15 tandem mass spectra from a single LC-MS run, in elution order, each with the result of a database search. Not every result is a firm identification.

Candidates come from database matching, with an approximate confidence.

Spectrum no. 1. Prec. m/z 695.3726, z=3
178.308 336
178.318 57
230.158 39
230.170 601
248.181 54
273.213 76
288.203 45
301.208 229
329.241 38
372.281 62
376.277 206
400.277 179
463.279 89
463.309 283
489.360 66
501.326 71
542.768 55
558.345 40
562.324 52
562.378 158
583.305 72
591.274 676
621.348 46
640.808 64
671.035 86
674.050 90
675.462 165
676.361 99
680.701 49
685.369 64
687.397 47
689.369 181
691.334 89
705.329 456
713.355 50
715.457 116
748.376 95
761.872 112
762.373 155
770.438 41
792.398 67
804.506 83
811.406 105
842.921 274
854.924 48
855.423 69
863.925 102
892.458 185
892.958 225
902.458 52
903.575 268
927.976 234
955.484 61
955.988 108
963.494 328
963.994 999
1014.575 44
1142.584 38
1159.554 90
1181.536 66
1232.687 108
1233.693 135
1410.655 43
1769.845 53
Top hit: (+229.16)-AVTGGGGGGGGSDVELVSK(+229.16) with a sodium ion in place of a proton (+21.982 Da) (unlocalised) (probable, 90%)
Matched peaks: [(376.28, "y_1+"), (463.31, "y_2+"), (562.38, "y_3+"), (675.46, "y_4+"), (804.51, "y_5+"), (903.58, "y_6+"), (792.40, "y_16++"), (842.92, "y_17++"), (892.46, "y_18++"), (301.21, "b_1+"), (400.28, "b_2+"), (501.33, "b_3+"), (558.35, "b_4+"), (1181.54, "b_13+"), (273.21, "a_1+"), (372.28, "a_2+"), (689.37, "prec-H2O+++"), (230.17, "intact tag"), (892.96, "y_18++ 13C")]

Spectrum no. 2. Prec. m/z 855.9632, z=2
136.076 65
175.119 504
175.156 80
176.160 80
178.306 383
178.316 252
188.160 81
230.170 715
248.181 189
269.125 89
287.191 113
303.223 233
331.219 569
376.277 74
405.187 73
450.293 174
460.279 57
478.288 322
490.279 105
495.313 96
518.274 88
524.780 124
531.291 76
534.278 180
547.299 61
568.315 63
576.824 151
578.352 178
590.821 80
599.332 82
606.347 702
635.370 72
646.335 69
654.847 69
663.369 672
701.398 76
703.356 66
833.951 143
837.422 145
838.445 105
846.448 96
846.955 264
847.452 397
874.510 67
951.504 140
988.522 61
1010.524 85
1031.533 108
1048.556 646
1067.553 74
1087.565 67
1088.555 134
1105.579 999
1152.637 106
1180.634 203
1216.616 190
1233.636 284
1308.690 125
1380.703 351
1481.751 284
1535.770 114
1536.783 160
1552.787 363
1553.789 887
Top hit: (+229.16)-TFQGPPH(+15.99)GIQVER (uncertain, 55%); alternatively (+229.16)-TFQGPP(+15.99)HGIQVER (outside chance, 20%)
Localization is not certain.
Matched peaks (first sequence): [(175.12, "y_1+"), (531.29, "y_4+"), (701.40, "y_6+"), (951.50, "y_8+"), (1048.56, "y_9+"), (524.78, "y_9++"), (1105.58, "y_10+"), (1233.64, "y_11+"), (1380.70, "y_12+"), (331.22, "b_1+"), (478.29, "b_2+"), (606.35, "b_3+"), (663.37, "b_4+"), (1010.52, "b_7+"), (1067.55, "b_8+"), (534.28, "b_8++"), (1180.63, "b_9+"), (590.82, "b_9++"), (1308.69, "b_10+"), (654.85, "b_10++"), (837.42, "y_7-NH3+"), (1031.53, "y_9-NH3+"), (1087.57, "y_10-H2O+"), (1088.56, "y_10-NH3+"), (1216.62, "y_11-NH3+"), (460.28, "b_2-H2O+"), (303.22, "a_1+"), (450.29, "a_2+"), (578.35, "a_3+"), (635.37, "a_4+"), (1152.64, "a_9+"), (846.96, "prec-H2O++"), (847.45, "prec-NH3++"), (405.19, "int. GPPH(+15.99)"), (518.27, "int. PPH(+15.99)GI"), (646.34, "int. PPH(+15.99)GIQ"), (230.17, "intact tag")]

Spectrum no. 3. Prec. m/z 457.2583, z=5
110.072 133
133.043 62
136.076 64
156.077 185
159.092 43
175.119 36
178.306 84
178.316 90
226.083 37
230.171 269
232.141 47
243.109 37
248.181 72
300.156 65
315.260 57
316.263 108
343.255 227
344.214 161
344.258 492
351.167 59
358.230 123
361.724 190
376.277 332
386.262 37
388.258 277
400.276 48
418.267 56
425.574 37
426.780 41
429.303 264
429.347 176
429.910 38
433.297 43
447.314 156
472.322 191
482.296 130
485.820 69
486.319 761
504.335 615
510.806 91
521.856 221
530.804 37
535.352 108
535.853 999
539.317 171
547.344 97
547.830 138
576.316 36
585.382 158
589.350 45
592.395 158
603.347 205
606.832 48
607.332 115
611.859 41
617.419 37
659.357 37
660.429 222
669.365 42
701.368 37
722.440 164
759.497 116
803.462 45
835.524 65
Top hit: (+229.16)-EILHIQGGQC(+57.02)GNQIGAK(+229.16) via the M+1 peak (secure, 98%)
Explained intensity: 34%
Matched peaks: [(376.28, "y_1+"), (447.31, "y_2+"), (504.34, "y_3+"), (617.42, "y_4+"), (585.38, "b_3+"), (722.44, "b_4+"), (361.72, "b_4++"), (835.52, "b_5+"), (418.27, "b_5++"), (482.30, "b_6++"), (510.81, "b_7++"), (539.32, "b_8++"), (603.35, "b_9++"), (429.30, "y_2-H2O+"), (530.80, "b_8-NH3++"), (243.11, "int. QGG"), (110.07, "imm H"), (133.04, "imm C(cam)"), (230.17, "intact tag")]

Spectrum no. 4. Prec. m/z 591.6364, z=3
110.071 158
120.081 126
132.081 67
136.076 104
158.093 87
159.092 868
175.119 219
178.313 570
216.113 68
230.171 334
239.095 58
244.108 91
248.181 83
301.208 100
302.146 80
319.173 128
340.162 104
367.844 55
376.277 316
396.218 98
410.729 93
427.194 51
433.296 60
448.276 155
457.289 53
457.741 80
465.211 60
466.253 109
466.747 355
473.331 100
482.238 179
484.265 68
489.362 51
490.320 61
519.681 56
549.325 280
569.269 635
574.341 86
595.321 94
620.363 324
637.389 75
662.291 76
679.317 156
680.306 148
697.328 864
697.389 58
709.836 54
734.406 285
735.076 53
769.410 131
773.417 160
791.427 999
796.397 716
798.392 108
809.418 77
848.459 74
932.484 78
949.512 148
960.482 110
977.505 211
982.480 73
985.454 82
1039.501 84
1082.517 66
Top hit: (+229.16)-AFTANGWVQSYGSR (secure, 99%)
Precursor error: +1.6 ppm | Explained intensity: 68%
Matched peaks: [(175.12, "y_1+"), (319.17, "y_3+"), (482.24, "y_4+"), (569.27, "y_5+"), (697.33, "y_6+"), (796.40, "y_7+"), (982.48, "y_8+"), (1039.50, "y_9+"), (301.21, "b_1+"), (448.28, "b_2+"), (549.33, "b_3+"), (620.36, "b_4+"), (734.41, "b_5+"), (791.43, "b_6+"), (977.51, "b_7+"), (158.09, "y_1-NH3+"), (302.15, "y_3-NH3+"), (465.21, "y_4-NH3+"), (679.32, "y_6-H2O+"), (680.31, "y_6-NH3+"), (340.16, "y_6-H2O++"), (773.42, "b_6-H2O+"), (960.48, "b_7-NH3+"), (949.51, "a_7+"), (216.11, "int. GW-CO"), (244.11, "int. GW"), (120.08, "imm F"), (136.08, "imm Y"), (159.09, "imm W"), (230.17, "intact tag")]

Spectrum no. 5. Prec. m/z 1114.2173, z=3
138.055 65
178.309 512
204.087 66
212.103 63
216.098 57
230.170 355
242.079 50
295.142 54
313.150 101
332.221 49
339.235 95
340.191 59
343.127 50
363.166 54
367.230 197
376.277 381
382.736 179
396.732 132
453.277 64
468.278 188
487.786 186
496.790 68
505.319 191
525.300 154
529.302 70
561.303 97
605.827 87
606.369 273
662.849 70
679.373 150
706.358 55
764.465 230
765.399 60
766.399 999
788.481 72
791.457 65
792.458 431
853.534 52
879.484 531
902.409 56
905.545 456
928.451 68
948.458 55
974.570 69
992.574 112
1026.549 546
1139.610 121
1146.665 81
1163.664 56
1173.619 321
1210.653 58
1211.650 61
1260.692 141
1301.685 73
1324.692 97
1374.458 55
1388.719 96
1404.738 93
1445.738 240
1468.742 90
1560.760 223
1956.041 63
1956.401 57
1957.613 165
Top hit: (+229.16)-HTGPGILSM(+15.99)ANSGPNTN(+0.98)GSQFFIC(+57.02)TEK(+229.16) (probable, 90%)
Precursor error: +0.9 ppm | Explained intensity: 81% | Source protein: Peptidyl-prolyl cis-trans isomerase CYP19-3 (CYP19-3, Q38867) | Residues: 99-125 | Organism: Arabidopsis thaliana
Matched peaks: [(376.28, "y_1+"), (505.32, "y_2+"), (606.37, "y_3+"), (766.40, "y_4+"), (879.48, "y_5+"), (1026.55, "y_6+"), (1173.62, "y_7+"), (1301.69, "y_8+"), (1388.72, "y_9+"), (1445.74, "y_10+"), (1560.76, "y_11+"), (367.23, "b_1+"), (468.28, "b_2+"), (525.30, "b_3+"), (679.37, "b_5+"), (340.19, "b_5++"), (792.46, "b_6+"), (396.73, "b_6++"), (905.55, "b_7+"), (453.28, "b_7++"), (992.57, "b_8+"), (496.79, "b_8++"), (1139.61, "b_9+"), (1210.65, "b_10+"), (605.83, "b_10++"), (1324.69, "b_11+"), (662.85, "b_11++"), (1468.74, "b_13+"), (948.46, "b_17++"), (928.45, "y_14-NH3++"), (974.57, "b_8-H2O+"), (487.79, "b_8-H2O++"), (561.30, "b_9-H2O++"), (1260.69, "b_11-CH4SO+"), (1404.74, "b_13-CH4SO+"), (339.24, "a_1+"), (764.47, "a_6+"), (212.10, "int. PN"), (216.10, "int. NT"), (295.14, "int. PNT-H2O"), (313.15, "int. PNT"), (363.17, "int. SQF"), (230.17, "intact tag"), (1211.65, "b_10+ 13C")]

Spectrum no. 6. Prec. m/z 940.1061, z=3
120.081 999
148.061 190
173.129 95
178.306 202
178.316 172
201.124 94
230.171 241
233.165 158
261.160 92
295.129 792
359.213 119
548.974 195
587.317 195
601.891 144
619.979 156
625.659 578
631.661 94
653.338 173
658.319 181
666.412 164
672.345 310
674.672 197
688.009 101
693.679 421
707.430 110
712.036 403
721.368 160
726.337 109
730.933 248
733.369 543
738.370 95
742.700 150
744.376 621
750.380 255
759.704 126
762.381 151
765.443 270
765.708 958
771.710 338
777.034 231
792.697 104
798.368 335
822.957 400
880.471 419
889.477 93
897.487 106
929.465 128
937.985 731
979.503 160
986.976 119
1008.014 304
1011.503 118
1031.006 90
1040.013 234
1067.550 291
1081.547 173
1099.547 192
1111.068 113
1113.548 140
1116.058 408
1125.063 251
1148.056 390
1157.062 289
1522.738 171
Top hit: (+229.16)-K(+229.16)EEK(+229.16)EES(+79.97)DDDM(+15.99)GFSLFE (secure, 99%)
Precursor error: +1.9 ppm | Explained intensity: 34%
Matched peaks: [(148.06, "y_1+"), (295.13, "y_2+"), (601.89, "b_4++"), (666.41, "b_5++"), (730.93, "b_6++"), (929.47, "b_9++"), (986.98, "b_10++"), (765.44, "b_7-H3PO4++"), (822.96, "b_8-H3PO4++"), (880.47, "b_9-H3PO4++"), (937.99, "b_10-H3PO4++"), (1011.50, "b_11-H3PO4++"), (1040.01, "b_12-H3PO4++"), (1113.55, "b_13-H3PO4++"), (1157.06, "b_14-H3PO4++"), (120.08, "imm F"), (230.17, "intact tag")]

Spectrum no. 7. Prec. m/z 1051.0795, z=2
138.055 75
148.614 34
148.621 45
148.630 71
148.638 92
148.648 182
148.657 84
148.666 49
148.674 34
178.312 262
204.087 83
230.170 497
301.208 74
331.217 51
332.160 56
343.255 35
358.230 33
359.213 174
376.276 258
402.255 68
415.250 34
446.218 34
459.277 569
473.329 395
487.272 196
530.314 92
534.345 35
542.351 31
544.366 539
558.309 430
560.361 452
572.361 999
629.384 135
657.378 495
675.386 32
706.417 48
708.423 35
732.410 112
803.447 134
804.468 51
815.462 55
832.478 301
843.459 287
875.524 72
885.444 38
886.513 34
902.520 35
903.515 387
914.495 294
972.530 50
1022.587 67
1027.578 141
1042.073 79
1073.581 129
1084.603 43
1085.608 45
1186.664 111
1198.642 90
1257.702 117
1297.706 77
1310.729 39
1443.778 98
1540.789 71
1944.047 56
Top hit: (+229.16)-EQAVWALGNVAGDSPK(+229.16) via the M+1 peak (secure, 99%)
Explained intensity: 58%
Matched peaks: [(376.28, "y_1+"), (473.33, "y_2+"), (560.36, "y_3+"), (675.39, "y_4+"), (732.41, "y_5+"), (803.45, "y_6+"), (902.52, "y_7+"), (1073.58, "y_9+"), (1186.66, "y_10+"), (1257.70, "y_11+"), (1443.78, "y_12+"), (359.21, "b_1+"), (487.27, "b_2+"), (558.31, "b_3+"), (657.38, "b_4+"), (843.46, "b_5+"), (914.50, "b_6+"), (1027.58, "b_7+"), (1084.60, "b_8+"), (1198.64, "b_9+"), (1297.71, "b_10+"), (1540.79, "b_13+"), (542.35, "y_3-H2O+"), (331.22, "a_1+"), (459.28, "a_2+"), (530.31, "a_3+"), (629.38, "a_4+"), (815.46, "a_5+"), (1042.07, "prec-NH3++"), (230.17, "intact tag"), (1085.61, "b_8+ 13C")]

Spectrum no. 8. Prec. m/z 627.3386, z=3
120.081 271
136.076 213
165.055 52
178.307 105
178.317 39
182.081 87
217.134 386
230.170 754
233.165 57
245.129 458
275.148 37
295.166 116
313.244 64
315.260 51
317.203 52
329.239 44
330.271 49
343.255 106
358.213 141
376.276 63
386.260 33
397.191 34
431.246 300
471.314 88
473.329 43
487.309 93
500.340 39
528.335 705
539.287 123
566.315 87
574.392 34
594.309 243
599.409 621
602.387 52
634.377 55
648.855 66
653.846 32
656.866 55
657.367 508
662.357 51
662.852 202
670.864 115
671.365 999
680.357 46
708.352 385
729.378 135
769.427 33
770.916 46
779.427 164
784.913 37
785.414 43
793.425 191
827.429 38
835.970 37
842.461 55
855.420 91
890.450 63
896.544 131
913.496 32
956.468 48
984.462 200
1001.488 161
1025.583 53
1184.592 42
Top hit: (+229.16)-SNYNFEK(+229.16)PFLY (secure, 99%)
Precursor error: +1.0 ppm | Explained intensity: 51%
Matched peaks: [(182.08, "y_1+"), (295.17, "y_2+"), (539.29, "y_4+"), (896.54, "y_5+"), (1025.58, "y_6+"), (317.20, "b_1+"), (431.25, "b_2+"), (594.31, "b_3+"), (708.35, "b_4+"), (855.42, "b_5+"), (984.46, "b_6+"), (671.37, "b_7++"), (793.43, "b_9++"), (662.36, "b_7-H2O++"), (662.85, "b_7-NH3++"), (784.91, "b_9-NH3++"), (566.32, "a_3+"), (680.36, "a_4+"), (827.43, "a_5+"), (956.47, "a_6+"), (358.21, "int. PFL"), (602.39, "int. K(+229.16)PF"), (634.38, "int. FEK(+229.16)"), (120.08, "imm F"), (136.08, "imm Y"), (230.17, "intact tag"), (785.41, "b_9-NH3++ 13C")]

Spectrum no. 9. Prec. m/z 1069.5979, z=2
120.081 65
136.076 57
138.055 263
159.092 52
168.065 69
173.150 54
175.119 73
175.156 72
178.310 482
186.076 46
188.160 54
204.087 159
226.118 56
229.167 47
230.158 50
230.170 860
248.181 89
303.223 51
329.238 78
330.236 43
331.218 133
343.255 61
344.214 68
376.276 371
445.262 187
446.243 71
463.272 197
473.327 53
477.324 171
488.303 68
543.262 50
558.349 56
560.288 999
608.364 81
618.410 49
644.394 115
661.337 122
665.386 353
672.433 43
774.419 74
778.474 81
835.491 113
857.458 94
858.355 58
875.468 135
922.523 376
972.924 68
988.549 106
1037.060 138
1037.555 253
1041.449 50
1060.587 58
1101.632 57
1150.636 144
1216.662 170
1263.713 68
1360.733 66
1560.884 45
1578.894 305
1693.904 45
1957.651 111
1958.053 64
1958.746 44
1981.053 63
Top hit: (+229.16)-TNN(+0.98)TLTIIDSGIGMTK(+229.16) (probable, 95%); alternatively (+229.16)-TN(+0.98)NTLTIIDSGIGMTK(+229.16) (outside chance, 5%)
Localization is not certain.
Precursor error: +5.0 ppm | Explained intensity: 62%
Matched peaks (first sequence): [(376.28, "y_1+"), (477.32, "y_2+"), (608.36, "y_3+"), (665.39, "y_4+"), (778.47, "y_5+"), (835.49, "y_6+"), (922.52, "y_7+"), (1037.56, "y_8+"), (1150.64, "y_9+"), (1263.71, "y_10+"), (1578.89, "y_13+"), (331.22, "b_1+"), (445.26, "b_2+"), (560.29, "b_3+"), (661.34, "b_4+"), (774.42, "b_5+"), (875.47, "b_6+"), (988.55, "b_7+"), (1101.63, "b_8+"), (1216.66, "b_9+"), (1560.88, "y_13-H2O+"), (543.26, "b_3-NH3+"), (857.46, "b_6-H2O+"), (303.22, "a_1+"), (1060.59, "prec-H2O++"), (230.17, "intact tag")]

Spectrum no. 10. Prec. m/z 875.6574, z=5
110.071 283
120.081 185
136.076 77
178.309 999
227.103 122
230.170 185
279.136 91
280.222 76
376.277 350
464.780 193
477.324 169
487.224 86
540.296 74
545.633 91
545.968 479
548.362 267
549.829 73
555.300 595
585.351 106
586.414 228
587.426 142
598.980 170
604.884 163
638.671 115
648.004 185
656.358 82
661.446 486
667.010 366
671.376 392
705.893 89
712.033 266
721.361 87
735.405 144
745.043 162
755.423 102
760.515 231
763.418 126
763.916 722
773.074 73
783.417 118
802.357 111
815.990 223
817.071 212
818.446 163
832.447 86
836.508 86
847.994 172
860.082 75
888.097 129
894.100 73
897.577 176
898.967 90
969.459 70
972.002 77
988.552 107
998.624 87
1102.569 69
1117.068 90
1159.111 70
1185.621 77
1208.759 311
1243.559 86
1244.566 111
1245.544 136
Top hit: (+229.16)-K(+229.16)PEDIGAGDQGHMFGYATDETPELM(+15.99)PLTHVLATK(+229.16) via the M+1 peak (probable, 90%)
Explained intensity: 62% | Source protein: S-adenosylmethionine synthase 3 (METK3, Q9SJL8) | Residues: 114-147 | Organism: Arabidopsis thaliana
Matched peaks: [(376.28, "y_1+"), (477.32, "y_2+"), (548.36, "y_3+"), (661.45, "y_4+"), (760.52, "y_5+"), (897.58, "y_6+"), (998.62, "y_7+"), (1208.76, "y_9+"), (604.88, "y_9++"), (847.99, "y_13++"), (587.43, "b_1+"), (464.78, "b_4++"), (549.83, "b_6++"), (585.35, "b_7++"), (671.38, "b_9++"), (735.41, "b_10++"), (763.92, "b_11++"), (832.45, "b_12++"), (555.30, "b_12+++"), (598.98, "b_13+++"), (648.00, "b_14+++"), (667.01, "b_15+++"), (721.36, "b_16+++"), (1117.07, "b_17++"), (745.04, "b_17+++"), (817.07, "b_19+++"), (860.08, "b_20+++"), (815.99, "y_13-CH4SO++"), (227.10, "int. PE"), (487.22, "int. PELM(+15.99)"), (110.07, "imm H"), (120.08, "imm F"), (136.08, "imm Y"), (230.17, "intact tag")]

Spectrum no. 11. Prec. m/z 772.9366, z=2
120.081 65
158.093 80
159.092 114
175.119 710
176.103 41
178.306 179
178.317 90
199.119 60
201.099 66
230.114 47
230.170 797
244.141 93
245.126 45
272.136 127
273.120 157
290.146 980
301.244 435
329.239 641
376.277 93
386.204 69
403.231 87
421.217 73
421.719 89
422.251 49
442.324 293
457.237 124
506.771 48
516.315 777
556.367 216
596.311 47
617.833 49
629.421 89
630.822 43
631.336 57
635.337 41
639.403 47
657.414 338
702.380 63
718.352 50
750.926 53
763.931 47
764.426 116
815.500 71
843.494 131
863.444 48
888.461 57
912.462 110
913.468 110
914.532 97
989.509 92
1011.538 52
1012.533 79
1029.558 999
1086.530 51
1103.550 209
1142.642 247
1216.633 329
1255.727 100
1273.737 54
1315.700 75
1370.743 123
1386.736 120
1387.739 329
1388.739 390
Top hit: (+229.16)-VINTWADIIN(+0.98)R (secure, 99%)
Precursor error: +1.6 ppm | Explained intensity: 76% | Source protein: Photosystem II protein D1 (psbA, P83755) | Residues: 313-323 | Organism: Arabidopsis thaliana
Matched peaks: [(175.12, "y_1+"), (290.15, "y_2+"), (403.23, "y_3+"), (516.32, "y_4+"), (631.34, "y_5+"), (702.38, "y_6+"), (888.46, "y_7+"), (989.51, "y_8+"), (1103.55, "y_9+"), (1216.63, "y_10+"), (329.24, "b_1+"), (442.32, "b_2+"), (556.37, "b_3+"), (657.41, "b_4+"), (843.49, "b_5+"), (914.53, "b_6+"), (1029.56, "b_7+"), (1142.64, "b_8+"), (1255.73, "b_9+"), (1370.74, "b_10+"), (158.09, "y_1-NH3+"), (272.14, "y_2-H2O+"), (273.12, "y_2-NH3+"), (386.20, "y_3-NH3+"), (1086.53, "y_9-NH3+"), (639.40, "b_4-H2O+"), (1012.53, "b_7-NH3+"), (301.24, "a_1+"), (629.42, "a_4+"), (815.50, "a_5+"), (763.93, "prec-H2O++"), (764.43, "prec-NH3++"), (159.09, "imm W"), (230.17, "intact tag")]

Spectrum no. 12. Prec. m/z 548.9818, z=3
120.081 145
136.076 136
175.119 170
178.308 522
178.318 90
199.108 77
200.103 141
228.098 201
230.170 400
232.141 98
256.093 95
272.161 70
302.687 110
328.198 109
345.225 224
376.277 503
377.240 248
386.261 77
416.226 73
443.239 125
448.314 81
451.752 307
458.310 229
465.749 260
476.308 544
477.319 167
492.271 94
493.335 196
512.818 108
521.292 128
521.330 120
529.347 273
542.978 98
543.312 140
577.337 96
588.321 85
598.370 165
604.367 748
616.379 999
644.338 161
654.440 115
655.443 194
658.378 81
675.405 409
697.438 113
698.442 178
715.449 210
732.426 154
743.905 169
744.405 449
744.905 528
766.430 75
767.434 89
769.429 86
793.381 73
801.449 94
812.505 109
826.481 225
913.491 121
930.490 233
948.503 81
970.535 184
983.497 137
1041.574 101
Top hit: (+229.16)-FVQAGS(-18.01)EVSALLGR (uncertain, 50%); alternatively (+229.16)-FVQAGSE(-18.01)VSALLGR (uncertain, 40%)
Localization is not certain.
Source protein: ATP synthase subunit beta, chloroplastic (atpB, P19366) | Residues: 278-291 | Organism: Arabidopsis thaliana
Matched peaks (first sequence): [(175.12, "y_1+"), (232.14, "y_2+"), (345.23, "y_3+"), (458.31, "y_4+"), (529.35, "y_5+"), (616.38, "y_6+"), (715.45, "y_7+"), (970.54, "y_10+"), (1041.57, "y_11+"), (521.29, "y_11++"), (377.24, "b_1+"), (476.31, "b_2+"), (604.37, "b_3+"), (675.41, "b_4+"), (732.43, "b_5+"), (801.45, "b_6+"), (930.49, "b_7+"), (328.20, "y_3-NH3+"), (598.37, "y_6-H2O+"), (697.44, "y_7-H2O+"), (826.48, "y_8-H2O+"), (658.38, "b_4-NH3+"), (448.31, "a_2+"), (542.98, "prec-H2O+++"), (543.31, "prec-NH3+++"), (200.10, "int. QA"), (256.09, "int. GS(-18.01)E"), (272.16, "int. SAL"), (120.08, "imm F"), (230.17, "intact tag")]

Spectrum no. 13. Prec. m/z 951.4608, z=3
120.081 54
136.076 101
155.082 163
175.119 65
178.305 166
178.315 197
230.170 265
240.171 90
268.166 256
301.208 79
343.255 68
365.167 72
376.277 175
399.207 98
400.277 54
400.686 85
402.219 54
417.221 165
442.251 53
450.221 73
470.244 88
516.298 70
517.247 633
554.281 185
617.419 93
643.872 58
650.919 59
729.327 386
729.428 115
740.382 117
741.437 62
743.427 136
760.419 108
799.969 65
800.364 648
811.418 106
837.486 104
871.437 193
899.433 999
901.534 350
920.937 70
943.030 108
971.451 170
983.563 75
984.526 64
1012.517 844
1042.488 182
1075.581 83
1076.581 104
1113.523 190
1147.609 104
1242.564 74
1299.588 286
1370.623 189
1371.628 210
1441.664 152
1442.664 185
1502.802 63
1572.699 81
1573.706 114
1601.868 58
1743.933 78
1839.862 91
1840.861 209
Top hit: (+229.16)-GDDPDAVIPGLMAAGEAAC(+57.02)ASVHGANR via the M+1 peak (secure, 99%)
Explained intensity: 70% | Source protein: Succinate dehydrogenase [ubiquinone] flavoprotein subunit 1, mitochondrial (SDH1-1, O82663) | Residues: 415-441 | Organism: Arabidopsis thaliana
Matched peaks: [(175.12, "y_1+"), (417.22, "y_4+"), (554.28, "y_5+"), (740.38, "y_7+"), (811.42, "y_8+"), (971.45, "y_9+"), (1042.49, "y_10+"), (1113.52, "y_11+"), (1242.56, "y_12+"), (1299.59, "y_13+"), (1370.62, "y_14+"), (1441.66, "y_15+"), (1572.70, "y_16+"), (1839.86, "y_19+"), (402.22, "b_2+"), (517.25, "b_3+"), (729.33, "b_5+"), (800.36, "b_6+"), (899.43, "b_7+"), (1012.52, "b_8+"), (871.44, "a_7+"), (984.53, "a_8+"), (155.08, "int. PG"), (268.17, "int. IPG"), (399.21, "int. PGLM"), (470.24, "int. PGLMA"), (230.17, "intact tag"), (1371.63, "y_14+ 13C"), (1442.66, "y_15+ 13C"), (1573.71, "y_16+ 13C"), (1840.86, "y_19+ 13C")]

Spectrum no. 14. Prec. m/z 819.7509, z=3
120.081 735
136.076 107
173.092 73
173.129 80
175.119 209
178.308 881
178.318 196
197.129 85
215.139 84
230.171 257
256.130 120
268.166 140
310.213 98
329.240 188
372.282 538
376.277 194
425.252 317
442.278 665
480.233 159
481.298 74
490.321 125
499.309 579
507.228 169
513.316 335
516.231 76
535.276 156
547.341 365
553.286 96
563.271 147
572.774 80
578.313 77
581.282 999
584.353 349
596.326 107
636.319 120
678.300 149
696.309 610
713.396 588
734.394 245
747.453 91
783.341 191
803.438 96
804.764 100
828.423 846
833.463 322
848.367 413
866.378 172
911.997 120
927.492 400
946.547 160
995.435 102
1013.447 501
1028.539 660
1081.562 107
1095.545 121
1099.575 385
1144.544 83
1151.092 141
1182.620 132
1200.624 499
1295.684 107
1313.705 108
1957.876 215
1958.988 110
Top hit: (+229.16)-VC(+47.98)TDSTFLITATVDEAAPGLR (probable, 90%)
Precursor error: +0.0 ppm | Explained intensity: 61%
Matched peaks: [(175.12, "y_1+"), (442.28, "y_4+"), (513.32, "y_5+"), (584.35, "y_6+"), (713.40, "y_7+"), (828.42, "y_8+"), (927.49, "y_9+"), (1028.54, "y_10+"), (1099.58, "y_11+"), (1200.62, "y_12+"), (1313.71, "y_13+"), (329.24, "b_1+"), (480.23, "b_2+"), (581.28, "b_3+"), (696.31, "b_4+"), (783.34, "b_5+"), (1144.54, "b_8+"), (425.25, "y_4-NH3+"), (1081.56, "y_11-H2O+"), (1182.62, "y_12-H2O+"), (563.27, "b_3-H2O+"), (678.30, "b_4-H2O+"), (866.38, "b_6-H2O+"), (1013.45, "b_7-H2O+"), (553.29, "a_3+"), (173.09, "int. TA"), (197.13, "int. IT-H2O"), (215.14, "int. IT"), (268.17, "int. PGL"), (120.08, "imm F"), (230.17, "intact tag")]

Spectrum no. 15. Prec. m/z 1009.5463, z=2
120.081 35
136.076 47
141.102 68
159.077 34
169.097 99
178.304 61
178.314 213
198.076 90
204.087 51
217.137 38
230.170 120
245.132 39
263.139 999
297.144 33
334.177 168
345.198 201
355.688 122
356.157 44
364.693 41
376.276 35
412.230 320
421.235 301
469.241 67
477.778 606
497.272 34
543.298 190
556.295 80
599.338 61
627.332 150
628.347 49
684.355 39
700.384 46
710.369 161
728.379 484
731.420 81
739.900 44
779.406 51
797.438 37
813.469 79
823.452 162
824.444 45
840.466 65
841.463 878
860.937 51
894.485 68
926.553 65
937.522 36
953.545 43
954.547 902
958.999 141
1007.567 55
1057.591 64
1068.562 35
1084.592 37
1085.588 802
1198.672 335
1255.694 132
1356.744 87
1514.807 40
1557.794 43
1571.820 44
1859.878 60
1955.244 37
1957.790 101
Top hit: (+229.16)-DPNATIIMLGTGTGIAPF (secure, 99%)
Precursor error: +1.2 ppm | Explained intensity: 67%
Matched peaks: [(263.14, "y_2+"), (334.18, "y_3+"), (345.20, "b_1+"), (556.30, "b_3+"), (627.33, "b_4+"), (728.38, "b_5+"), (841.46, "b_6+"), (954.55, "b_7+"), (1085.59, "b_8+"), (1198.67, "b_9+"), (1255.69, "b_10+"), (1356.74, "b_11+"), (1514.81, "b_13+"), (1571.82, "b_14+"), (710.37, "b_5-H2O+"), (823.45, "b_6-H2O+"), (824.44, "b_6-NH3+"), (937.52, "b_7-NH3+"), (1068.56, "b_8-NH3+"), (599.34, "a_4+"), (700.38, "a_5+"), (813.47, "a_6+"), (926.55, "a_7+"), (1057.59, "a_8+"), (141.10, "int. AP-CO"), (159.08, "int. GT"), (169.10, "int. AP"), (217.14, "int. IM-CO"), (245.13, "int. IM"), (497.27, "int. PNATI"), (120.08, "imm F"), (230.17, "intact tag")]

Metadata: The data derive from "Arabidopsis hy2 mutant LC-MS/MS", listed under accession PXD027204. This one is from Arabidopsis thaliana. Conditions of this sample: strain: Col-4; material: seedlings; genotype: wild type; medium: half-strength Murashige and Skoog, 1% sucrose, agar; fraction: 5. For digestion, trypsin was used. The instrument in this experiment was Orbitrap Fusion Lumos; ions were fragmented by HCD.